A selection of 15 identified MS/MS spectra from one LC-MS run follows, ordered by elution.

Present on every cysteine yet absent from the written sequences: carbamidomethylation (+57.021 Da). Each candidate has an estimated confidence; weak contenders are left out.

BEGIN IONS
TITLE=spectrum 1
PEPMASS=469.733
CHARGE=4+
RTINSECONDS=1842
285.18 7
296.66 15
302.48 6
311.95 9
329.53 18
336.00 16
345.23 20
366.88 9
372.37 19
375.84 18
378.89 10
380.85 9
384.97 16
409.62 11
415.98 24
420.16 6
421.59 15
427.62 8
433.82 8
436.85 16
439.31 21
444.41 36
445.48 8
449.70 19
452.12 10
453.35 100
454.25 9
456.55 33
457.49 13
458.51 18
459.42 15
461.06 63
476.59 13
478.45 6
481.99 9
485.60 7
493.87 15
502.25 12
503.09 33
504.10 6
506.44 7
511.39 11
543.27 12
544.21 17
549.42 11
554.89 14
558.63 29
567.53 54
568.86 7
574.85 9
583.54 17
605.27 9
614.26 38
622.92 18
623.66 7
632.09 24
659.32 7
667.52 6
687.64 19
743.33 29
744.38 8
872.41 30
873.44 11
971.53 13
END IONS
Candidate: ARGEEAEEVHGAHSAVAR (0.99)
Molecular formula: C76H122N28O28; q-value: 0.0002
Fragment matches:
mz,ion
285.18,b3
302.48,y9^3+
345.23,y3
372.37,b7^2+
436.85,b8^2+
444.41,y9-H2O^2+
453.35,y9^2+
503.09,y10^2+ or y5
543.27,b5
554.89,b10^2+
567.53,y11^2+
583.54,b11^2+
614.26,b6
632.09,y12^2+
667.52,y13^2+
687.64,b13^2+
743.33,b7
744.38,b7 iso1
872.41,b8
873.44,b8 iso1
971.53,b9

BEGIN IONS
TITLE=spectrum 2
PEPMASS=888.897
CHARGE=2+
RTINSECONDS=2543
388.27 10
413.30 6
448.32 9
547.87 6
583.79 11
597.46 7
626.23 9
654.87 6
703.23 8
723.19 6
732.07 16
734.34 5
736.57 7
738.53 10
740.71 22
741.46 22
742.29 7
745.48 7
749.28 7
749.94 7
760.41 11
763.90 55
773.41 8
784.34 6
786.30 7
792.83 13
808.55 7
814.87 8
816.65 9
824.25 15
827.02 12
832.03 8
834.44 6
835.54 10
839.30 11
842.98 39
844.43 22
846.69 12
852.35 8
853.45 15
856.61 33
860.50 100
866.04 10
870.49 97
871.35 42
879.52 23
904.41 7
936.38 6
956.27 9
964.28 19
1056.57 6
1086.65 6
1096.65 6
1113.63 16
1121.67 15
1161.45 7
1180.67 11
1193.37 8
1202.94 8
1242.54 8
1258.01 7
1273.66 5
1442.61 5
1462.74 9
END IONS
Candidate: LHHM(ox)SVADSGEYVCR (0.99)
Molecular formula: C73H113N23O25S2; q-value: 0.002
Fragment matches:
mz,ion
388.27,b3
597.46,y4
763.90,y13^2+
852.35,y7-H2O
853.45,y7-NH3
870.49,y7
871.35,y7 iso1
1056.57,y9
1180.67,b11
1242.54,y11
1442.61,b13

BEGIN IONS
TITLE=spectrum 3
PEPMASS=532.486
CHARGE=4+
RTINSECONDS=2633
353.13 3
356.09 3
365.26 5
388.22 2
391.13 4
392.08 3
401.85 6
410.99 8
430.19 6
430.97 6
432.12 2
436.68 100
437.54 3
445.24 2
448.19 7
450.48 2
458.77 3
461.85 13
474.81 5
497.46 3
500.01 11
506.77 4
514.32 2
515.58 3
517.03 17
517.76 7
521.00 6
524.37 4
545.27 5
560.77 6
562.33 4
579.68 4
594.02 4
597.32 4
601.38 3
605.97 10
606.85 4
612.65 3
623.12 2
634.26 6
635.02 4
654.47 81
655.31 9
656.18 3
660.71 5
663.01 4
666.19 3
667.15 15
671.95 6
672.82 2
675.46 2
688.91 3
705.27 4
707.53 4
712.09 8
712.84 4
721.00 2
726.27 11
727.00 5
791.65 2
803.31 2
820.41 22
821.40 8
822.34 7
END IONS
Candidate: KFDGPCDPCQGTHHDLSR (0.90)
Molecular formula: C87H131N29O30S2; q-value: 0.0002
Fragment matches:
mz,ion
391.13,b3
436.68,y11^3+
448.19,b4
461.85,y8^2+
545.27,b5
605.97,y10^2+
654.47,y11^2+
667.15,y17^3+
705.27,b6
820.41,b7
821.40,b7 iso1

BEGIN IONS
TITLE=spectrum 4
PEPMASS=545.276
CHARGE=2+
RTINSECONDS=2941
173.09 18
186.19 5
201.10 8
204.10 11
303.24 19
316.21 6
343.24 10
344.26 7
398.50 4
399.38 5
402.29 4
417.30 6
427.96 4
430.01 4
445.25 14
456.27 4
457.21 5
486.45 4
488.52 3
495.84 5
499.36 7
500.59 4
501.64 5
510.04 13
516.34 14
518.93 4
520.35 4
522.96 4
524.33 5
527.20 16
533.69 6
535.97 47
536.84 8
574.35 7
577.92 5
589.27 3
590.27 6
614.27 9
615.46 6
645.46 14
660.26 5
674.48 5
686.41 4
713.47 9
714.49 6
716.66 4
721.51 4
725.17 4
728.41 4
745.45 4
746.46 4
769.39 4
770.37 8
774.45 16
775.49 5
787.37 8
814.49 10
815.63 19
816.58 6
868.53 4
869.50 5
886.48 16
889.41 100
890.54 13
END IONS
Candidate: SLDEENVVGK (0.99)
Molecular formula: C45H76N12O19; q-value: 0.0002
Fragment matches:
mz,ion
173.09,a2
186.19,y2-H2O
201.10,b2
204.10,y2
303.24,y3
316.21,b3
402.29,y4
417.30,a4
445.25,b4
499.36,y5-NH3
516.34,y5
535.97,prec-H2O^2+
574.35,b5
645.46,y6
769.39,b7-H2O
770.37,b7-NH3
774.45,y7
775.49,y7 iso1
787.37,b7
868.53,b8-H2O
869.50,b8-NH3
886.48,b8
889.41,y8
890.54,y8 iso1

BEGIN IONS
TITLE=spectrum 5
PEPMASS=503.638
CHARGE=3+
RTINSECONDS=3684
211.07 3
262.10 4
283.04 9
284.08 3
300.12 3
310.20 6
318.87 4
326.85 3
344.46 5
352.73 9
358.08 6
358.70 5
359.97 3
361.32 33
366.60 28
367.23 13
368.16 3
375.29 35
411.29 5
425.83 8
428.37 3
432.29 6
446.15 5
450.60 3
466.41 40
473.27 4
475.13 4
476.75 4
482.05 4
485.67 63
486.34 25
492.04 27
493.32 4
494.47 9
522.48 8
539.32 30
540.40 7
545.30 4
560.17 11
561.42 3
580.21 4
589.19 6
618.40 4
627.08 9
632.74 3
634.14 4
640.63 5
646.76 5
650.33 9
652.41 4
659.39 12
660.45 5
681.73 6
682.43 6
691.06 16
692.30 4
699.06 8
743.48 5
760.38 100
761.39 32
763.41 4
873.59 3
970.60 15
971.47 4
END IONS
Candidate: KKPGQPITVQVWK (0.99)
Molecular formula: C71H117N19O17; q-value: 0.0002; Protein's organism: Canis lupus
Fragment matches:
mz,ion
318.87,b6^2+
375.29,b7^2+
411.29,b4
425.83,b8^2+
432.29,y3
466.41,b9-H2O^2+
485.67,y8^2+
539.32,b5 or b10^2+
560.17,y4
627.08,y11^2+
659.39,y5
660.45,y5 iso1
691.06,y12^2+
760.38,y6
761.39,y6 iso1
873.59,y7
970.60,y8
971.47,y8 iso1

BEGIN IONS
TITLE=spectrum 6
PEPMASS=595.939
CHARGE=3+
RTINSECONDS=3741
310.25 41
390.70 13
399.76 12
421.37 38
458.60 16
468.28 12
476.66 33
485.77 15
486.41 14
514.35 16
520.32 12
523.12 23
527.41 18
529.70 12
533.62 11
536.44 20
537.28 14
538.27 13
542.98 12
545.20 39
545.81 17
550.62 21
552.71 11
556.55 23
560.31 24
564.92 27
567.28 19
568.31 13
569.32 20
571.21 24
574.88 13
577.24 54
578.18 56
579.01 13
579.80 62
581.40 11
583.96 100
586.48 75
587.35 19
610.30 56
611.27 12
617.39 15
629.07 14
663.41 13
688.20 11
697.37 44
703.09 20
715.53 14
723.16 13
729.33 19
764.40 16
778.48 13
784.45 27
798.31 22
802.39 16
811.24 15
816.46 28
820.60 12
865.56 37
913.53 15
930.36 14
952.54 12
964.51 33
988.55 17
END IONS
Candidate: SLYHDISGDTSGDYQK (0.99)
Molecular formula: C76H112N20O30; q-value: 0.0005
Fragment matches:
mz,ion
485.77,y9^2+ or b9-H2O^2+
545.20,b10^2+
579.80,b11-H2O^2+
610.30,y5
611.27,y5 iso1
617.39,b12^2+
697.37,y6
729.33,b6
798.31,y7
816.46,b7
820.60,b15^2+
913.53,y8
988.55,b9

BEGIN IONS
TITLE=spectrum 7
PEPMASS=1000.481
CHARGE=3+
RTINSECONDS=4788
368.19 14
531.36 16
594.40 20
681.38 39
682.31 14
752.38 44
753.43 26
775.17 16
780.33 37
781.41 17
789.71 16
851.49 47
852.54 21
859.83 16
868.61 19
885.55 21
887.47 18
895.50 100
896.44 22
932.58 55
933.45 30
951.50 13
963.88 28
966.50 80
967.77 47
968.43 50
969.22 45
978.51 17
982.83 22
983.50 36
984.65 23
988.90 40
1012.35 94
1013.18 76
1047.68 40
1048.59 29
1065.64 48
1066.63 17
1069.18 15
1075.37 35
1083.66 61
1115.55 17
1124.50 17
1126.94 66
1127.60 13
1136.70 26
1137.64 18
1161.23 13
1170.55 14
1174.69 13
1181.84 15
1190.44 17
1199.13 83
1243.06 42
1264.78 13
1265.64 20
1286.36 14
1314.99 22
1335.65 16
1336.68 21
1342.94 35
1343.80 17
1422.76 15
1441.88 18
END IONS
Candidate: (ac)-ASDGGSSGSSAAPRPLHSAQAVDVASASNFR (0.99)
Molecular formula: C123H195N41O47; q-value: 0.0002; Protein's organism: Canis lupus
Fragment matches:
mz,ion
594.40,y5
681.38,y6
682.31,y6 iso1
752.38,y7
753.43,y7 iso1
780.33,y15^2+
789.71,b17^2+
851.49,y8
852.54,y8 iso1
868.61,b19^2+
885.55,y17^2+
895.50,y28^3+
932.58,b20^2+
963.88,y18^2+
966.50,y9
968.43,b21^2+
1012.35,y19^2+
1047.68,y20^2+
1065.64,y10
1066.63,y10 iso1
1075.37,b23^2+
1115.55,b24-H2O^2+
1124.50,b24^2+
1126.94,y22^2+
1136.70,y11
1137.64,y11 iso1
1161.23,y23-H2O^2+
1170.55,y23^2+
1264.78,y12
1335.65,y13
1342.94,y28^2+
1422.76,y14

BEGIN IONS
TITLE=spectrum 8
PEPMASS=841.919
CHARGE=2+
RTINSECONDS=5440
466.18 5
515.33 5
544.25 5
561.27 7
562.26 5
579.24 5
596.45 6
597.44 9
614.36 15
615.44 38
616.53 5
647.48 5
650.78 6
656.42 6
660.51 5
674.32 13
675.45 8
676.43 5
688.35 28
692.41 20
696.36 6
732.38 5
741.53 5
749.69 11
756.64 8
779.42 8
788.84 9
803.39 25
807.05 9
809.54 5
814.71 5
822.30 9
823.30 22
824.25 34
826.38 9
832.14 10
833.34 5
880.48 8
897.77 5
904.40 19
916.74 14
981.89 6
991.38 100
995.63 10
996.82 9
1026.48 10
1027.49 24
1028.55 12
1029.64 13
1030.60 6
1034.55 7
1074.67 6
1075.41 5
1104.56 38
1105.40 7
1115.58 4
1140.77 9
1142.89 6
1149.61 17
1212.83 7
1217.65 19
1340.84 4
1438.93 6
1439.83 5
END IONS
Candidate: TSNYLISTDPTDLSR (0.90)
Molecular formula: C71H115N19O28; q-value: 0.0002; Protein's organism: Canis lupus
Fragment matches:
mz,ion
466.18,b4
561.27,b5-H2O
579.24,b5
674.32,b6-H2O
688.35,y6
692.41,b6
779.42,b7
803.39,y7
880.48,b8
904.40,y8
991.38,y9
1075.41,b10-NH3
1104.56,y10
1105.40,y10 iso1
1217.65,y11

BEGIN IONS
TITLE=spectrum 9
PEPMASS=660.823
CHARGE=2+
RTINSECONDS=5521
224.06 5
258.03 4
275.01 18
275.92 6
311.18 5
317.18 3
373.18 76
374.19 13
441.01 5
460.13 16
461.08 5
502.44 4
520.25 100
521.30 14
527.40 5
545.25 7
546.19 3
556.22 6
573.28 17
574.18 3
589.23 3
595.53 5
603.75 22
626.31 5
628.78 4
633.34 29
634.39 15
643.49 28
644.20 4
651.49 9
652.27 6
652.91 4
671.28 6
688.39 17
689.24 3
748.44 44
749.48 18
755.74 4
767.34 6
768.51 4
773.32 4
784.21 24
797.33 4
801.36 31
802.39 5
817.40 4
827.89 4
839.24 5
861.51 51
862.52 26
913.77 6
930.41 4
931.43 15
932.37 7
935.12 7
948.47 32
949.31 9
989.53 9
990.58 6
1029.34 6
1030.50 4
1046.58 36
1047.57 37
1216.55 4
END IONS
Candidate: NCGQLDIFPTR (0.99)
Molecular formula: C56H89N17O18S; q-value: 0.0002
Fragment matches:
mz,ion
258.03,b2-NH3
275.01,b2
317.18,y5^2+
373.18,y3
374.19,y3 iso1
460.13,b4
461.08,b4 iso1
520.25,y4
521.30,y4 iso1
545.25,a5
556.22,b5-NH3
573.28,b5
574.18,b5 iso1
603.75,y10^2+
633.34,y5
634.39,y5 iso1
671.28,b6-NH3
688.39,b6
689.24,b6 iso1
748.44,y6
749.48,y6 iso1
773.32,a7
801.36,b7
802.39,b7 iso1
861.51,y7
862.52,y7 iso1
930.41,b8-H2O
931.43,b8-NH3
932.37,b8-NH3 iso1
948.47,b8
949.31,b8 iso1
989.53,y8
990.58,y8 iso1
1046.58,y9

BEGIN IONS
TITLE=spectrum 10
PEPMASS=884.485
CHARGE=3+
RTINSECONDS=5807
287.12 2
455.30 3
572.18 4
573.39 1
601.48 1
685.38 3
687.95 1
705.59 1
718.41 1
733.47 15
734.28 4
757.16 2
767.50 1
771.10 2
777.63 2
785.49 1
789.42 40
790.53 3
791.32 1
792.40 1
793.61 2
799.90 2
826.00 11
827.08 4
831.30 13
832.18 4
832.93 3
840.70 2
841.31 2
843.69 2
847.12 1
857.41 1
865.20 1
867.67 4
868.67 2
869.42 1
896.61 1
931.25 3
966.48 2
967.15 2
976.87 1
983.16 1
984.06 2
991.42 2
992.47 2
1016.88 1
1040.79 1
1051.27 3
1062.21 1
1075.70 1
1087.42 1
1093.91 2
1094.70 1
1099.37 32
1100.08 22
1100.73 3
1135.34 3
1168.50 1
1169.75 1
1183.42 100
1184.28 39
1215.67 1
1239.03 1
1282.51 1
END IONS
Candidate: SAQPAPPAAAEPPKPFPAAAVLPTGAAR (0.90)
Molecular formula: C121H191N33O34; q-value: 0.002; Protein's organism: Canis lupus
Fragment matches:
mz,ion
455.30,b5
572.18,y6
685.38,y7
733.47,y23^3+ or y15^2+
789.42,y25^3+
826.00,y26-H2O^3+
831.30,y17^2+
931.25,y19^2+
991.42,b11
1099.37,y23^2+
1183.42,y25^2+

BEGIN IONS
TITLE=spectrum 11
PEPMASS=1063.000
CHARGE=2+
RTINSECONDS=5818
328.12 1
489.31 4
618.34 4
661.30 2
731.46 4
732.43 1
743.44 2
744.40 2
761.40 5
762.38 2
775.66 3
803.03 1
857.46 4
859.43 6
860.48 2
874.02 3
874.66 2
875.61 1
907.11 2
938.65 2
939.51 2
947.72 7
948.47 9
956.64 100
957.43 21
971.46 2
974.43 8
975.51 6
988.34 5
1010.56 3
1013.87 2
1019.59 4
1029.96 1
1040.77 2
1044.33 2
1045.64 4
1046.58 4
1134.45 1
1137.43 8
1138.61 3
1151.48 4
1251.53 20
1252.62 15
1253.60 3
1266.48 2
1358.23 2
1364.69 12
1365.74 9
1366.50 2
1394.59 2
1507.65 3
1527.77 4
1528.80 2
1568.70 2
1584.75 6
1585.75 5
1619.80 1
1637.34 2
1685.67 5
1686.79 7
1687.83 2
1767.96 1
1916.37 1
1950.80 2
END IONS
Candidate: VNPETGYINYDQLEENAR (0.99)
Molecular formula: C91H137N25O34; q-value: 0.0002; Protein's organism: Canis lupus
Fragment matches:
mz,ion
489.31,y4
618.34,y5
731.46,y6
732.43,y6 iso1
743.44,b7-H2O
761.40,b7
762.38,b7 iso1
857.46,b8-NH3
859.43,y7
860.48,y7 iso1
874.66,b8
875.61,b8 iso1
956.64,y16^2+
974.43,y8
975.51,y8 iso1
988.34,b9
1137.43,y9
1138.61,y9 iso1
1151.48,b10
1251.53,y10
1252.62,y10 iso1
1266.48,b11
1364.69,y11
1365.74,y11 iso1
1394.59,b12
1507.65,b13
1527.77,y12
1528.80,y12 iso1
1584.75,y13
1585.75,y13 iso1
1685.67,y14
1686.79,y14 iso1
1950.80,b17

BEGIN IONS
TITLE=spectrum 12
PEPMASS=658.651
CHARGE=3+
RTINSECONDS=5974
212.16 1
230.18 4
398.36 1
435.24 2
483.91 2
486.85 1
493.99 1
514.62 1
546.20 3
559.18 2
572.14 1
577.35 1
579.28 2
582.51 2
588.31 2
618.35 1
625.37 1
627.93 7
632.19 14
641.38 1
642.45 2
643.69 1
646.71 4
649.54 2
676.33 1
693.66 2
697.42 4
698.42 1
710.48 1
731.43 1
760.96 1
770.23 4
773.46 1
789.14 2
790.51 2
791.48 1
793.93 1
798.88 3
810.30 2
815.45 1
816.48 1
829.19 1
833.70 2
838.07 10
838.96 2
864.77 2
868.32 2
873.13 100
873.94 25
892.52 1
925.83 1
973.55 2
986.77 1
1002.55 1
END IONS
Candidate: TKPADDEMLYIYSHYK (0.85)
Molecular formula: C90H132N20O28S; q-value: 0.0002
Fragment matches:
mz,ion
230.18,b2
697.42,y5
698.42,y5 iso1
789.14,y12^2+
810.30,y6
873.13,y14^2+

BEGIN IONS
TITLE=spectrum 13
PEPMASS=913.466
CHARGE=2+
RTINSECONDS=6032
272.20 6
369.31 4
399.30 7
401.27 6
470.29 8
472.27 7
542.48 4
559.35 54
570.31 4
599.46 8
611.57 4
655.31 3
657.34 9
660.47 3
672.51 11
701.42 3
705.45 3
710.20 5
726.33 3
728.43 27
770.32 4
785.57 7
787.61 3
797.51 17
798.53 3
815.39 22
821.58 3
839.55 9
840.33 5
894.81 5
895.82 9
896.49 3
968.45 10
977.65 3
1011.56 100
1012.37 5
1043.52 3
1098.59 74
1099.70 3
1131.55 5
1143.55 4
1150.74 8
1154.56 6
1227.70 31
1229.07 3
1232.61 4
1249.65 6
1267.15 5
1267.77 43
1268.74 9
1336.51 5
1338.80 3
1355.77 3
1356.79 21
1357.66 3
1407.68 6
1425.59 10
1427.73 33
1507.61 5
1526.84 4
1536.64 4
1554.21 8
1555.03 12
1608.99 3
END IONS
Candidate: ADLVAEESPELLSAEPR (0.99)
Molecular formula: C78H128N20O30; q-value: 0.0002; Protein's organism: Canis lupus
Fragment matches:
mz,ion
399.30,b4
401.27,y3
470.29,b5
472.27,y4
559.35,y5
599.46,b6
672.51,y6
728.43,b7
785.57,y7
797.51,b8-H2O
798.53,b8-H2O iso1
815.39,b8
896.49,y8-H2O
1011.56,y9
1012.37,y9 iso1
1098.59,y10
1099.70,y10 iso1
1154.56,b11
1227.70,y11
1249.65,b12-H2O
1267.77,b12
1268.74,b12 iso1
1338.80,y12-H2O
1356.79,y12
1357.66,y12 iso1
1407.68,b14-H2O
1425.59,b14
1427.73,y13
1555.03,b15

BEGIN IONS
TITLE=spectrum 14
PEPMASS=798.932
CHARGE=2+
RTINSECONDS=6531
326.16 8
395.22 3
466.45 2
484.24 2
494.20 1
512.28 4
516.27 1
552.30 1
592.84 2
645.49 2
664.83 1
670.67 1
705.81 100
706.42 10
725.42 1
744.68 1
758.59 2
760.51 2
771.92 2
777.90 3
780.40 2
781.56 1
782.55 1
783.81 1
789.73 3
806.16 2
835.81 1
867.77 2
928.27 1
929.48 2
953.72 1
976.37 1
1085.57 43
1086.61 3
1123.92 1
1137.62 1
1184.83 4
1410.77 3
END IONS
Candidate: SVPEVPETIELEVR (0.90)
Molecular formula: C70H117N17O25; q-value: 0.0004
Fragment matches:
mz,ion
395.22,b4-H2O
512.28,b5
705.81,y12^2+
1085.57,y9
1086.61,y9 iso1
1184.83,y10
1410.77,y12

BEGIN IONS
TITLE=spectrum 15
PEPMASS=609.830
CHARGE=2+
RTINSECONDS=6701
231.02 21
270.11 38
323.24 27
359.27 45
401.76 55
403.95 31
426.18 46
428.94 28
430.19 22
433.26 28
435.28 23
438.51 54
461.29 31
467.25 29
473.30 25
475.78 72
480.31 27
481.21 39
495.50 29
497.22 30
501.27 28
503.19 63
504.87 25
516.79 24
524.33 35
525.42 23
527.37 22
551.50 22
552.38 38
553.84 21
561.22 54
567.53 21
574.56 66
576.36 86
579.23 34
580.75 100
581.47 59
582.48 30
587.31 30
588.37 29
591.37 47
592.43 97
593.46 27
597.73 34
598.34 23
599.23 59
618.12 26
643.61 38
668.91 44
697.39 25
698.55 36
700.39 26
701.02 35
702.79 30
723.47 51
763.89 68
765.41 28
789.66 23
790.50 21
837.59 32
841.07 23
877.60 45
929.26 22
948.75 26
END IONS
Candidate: VGLILFGNDDR (0.90)
Molecular formula: C54H87N15O17; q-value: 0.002
Fragment matches:
mz,ion
270.11,b3
501.27,y4-H2O
576.36,y5
643.61,b6
700.39,b7
723.47,y6

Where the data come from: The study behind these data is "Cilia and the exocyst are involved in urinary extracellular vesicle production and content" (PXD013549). The sample under study is from Canis lupus familiaris. Sample conditions: strain: MDCK; material: extracellular vesicles from conditioned medium; medium: MEM with 5% exosome-depleted FBS; extract: ultracentrifugation pellet, tryptic digest. The proteins were cleaved with trypsin. Instrument for these spectra: LTQ Orbitrap Elite. Fragment tolerance: 0.5 m/z.